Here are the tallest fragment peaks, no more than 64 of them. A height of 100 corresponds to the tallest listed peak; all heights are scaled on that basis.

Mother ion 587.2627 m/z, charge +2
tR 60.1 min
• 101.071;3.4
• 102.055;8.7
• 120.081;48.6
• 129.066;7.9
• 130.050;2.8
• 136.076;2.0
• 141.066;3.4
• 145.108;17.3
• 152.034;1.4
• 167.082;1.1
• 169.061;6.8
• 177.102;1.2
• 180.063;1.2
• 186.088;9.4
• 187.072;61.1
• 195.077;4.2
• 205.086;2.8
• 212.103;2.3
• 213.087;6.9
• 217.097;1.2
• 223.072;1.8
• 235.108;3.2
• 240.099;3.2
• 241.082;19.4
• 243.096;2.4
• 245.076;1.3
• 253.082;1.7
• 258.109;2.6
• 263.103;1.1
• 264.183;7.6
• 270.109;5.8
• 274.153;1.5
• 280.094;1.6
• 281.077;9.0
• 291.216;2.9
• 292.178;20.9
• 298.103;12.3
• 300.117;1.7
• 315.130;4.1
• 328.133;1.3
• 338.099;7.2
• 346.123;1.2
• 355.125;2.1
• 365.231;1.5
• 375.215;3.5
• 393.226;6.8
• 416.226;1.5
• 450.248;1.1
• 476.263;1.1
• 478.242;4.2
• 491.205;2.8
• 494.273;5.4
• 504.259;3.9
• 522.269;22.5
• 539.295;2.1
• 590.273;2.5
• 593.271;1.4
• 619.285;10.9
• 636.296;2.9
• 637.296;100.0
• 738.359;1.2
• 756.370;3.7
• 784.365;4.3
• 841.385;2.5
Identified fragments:
101.071	imm(Q)
102.055	imm(E)
120.081	imm(F)
145.108	tag ion
186.088	int. GQ
187.072	y2-18
235.108	int. DF-28
240.099	int. QE-18
245.076	int. ED
258.109	int. QE
263.103	int. DF
264.183	a1
292.178	b1
315.130	y3-18
346.123	int. TED
365.231	a2
375.215	b2-18
393.226	b2
494.273	a3
504.259	b3-18
522.269	b3
619.285	b4-18
637.296	b4
756.370	a5
784.365	b5
841.385	b6
Candidate: (itraq4)-FTEDFGQEG
How sure: high, 99%
Not ruled out: -
PTMs: an iTRAQ 4-plex tag on the N-terminus | Formula: C49[13C]3H72N11[15N]O19 | Calculated mass: 1172.5108 Da | Error: +0.1 ppm | Bond coverage: 6 of 8 | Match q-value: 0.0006 | Source protein: Vacuolar protein sorting-associated protein 4B (VPS4B, O75351) | Residues: 436-444 | Order not shown by the fragments: Q7-G9

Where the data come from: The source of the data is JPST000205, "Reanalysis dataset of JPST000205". The origin of the sample is Homo sapiens. Recorded for this sample: strain: HCT116; material: cells; health: colorectal cancer; itraq mix: metastatic clone (116, 117) vs non-metastatic parent clone (114, 115). Digestion enzyme: trypsin. Measured on LTQ Orbitrap Velos.